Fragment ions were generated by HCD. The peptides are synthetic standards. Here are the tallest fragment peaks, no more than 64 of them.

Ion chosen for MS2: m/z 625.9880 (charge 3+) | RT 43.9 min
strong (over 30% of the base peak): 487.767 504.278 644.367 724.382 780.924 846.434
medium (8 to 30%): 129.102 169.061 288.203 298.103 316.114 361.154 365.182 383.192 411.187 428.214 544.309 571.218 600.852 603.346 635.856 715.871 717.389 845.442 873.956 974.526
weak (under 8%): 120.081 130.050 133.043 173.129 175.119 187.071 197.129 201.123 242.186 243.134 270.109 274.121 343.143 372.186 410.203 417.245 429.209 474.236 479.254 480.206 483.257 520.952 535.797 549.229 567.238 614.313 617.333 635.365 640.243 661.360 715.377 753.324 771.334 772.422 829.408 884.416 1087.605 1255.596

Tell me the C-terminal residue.
Arginine, i.e. R.

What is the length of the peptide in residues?
Residue count: 16.

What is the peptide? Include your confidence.
EGELC(+57.02)SLLKENVSELR
Conf.: 99%
Close rivals: none in contention

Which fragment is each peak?
175.119: y1; 288.203: y2; 417.245: y3; 504.278: y4; 603.346: y5; 717.389: y6; 846.434: y7; 974.526: y8; 487.767: y8++; 1087.605: y9; 544.309: y9++; 600.852: y10++; 644.367: y11++; 724.382: y12++; 780.924: y13++; 520.952: y13+++; 845.442: y14++; 873.956: y15++; 187.071: b2; 316.114: b3; 829.408: y7-NH3; 479.254: y8-NH3++; 535.797: y9-NH3++; 635.365: y11-H2O++; 635.856: y11-NH3++; 715.377: y12-H2O++; 715.871: y12-NH3++; 169.061: b2-H2O; 298.103: b3-H2O; 411.187: b4-H2O; 571.218: b5-H2O; 771.334: b7-H2O; 884.416: b8-H2O; 1255.596: b11-H2O; 173.129: int. SL-CO; 201.123: int. SL; 242.186: int. LK; 243.134: int. EL; 274.121: int. LC(+57.02); 343.143: int. LC(+57.02)S-H2O; 361.154: int. LC(+57.02)S; 372.186: int. KEN; 474.236: int. LC(+57.02)SL; 133.043: immonium C(cam)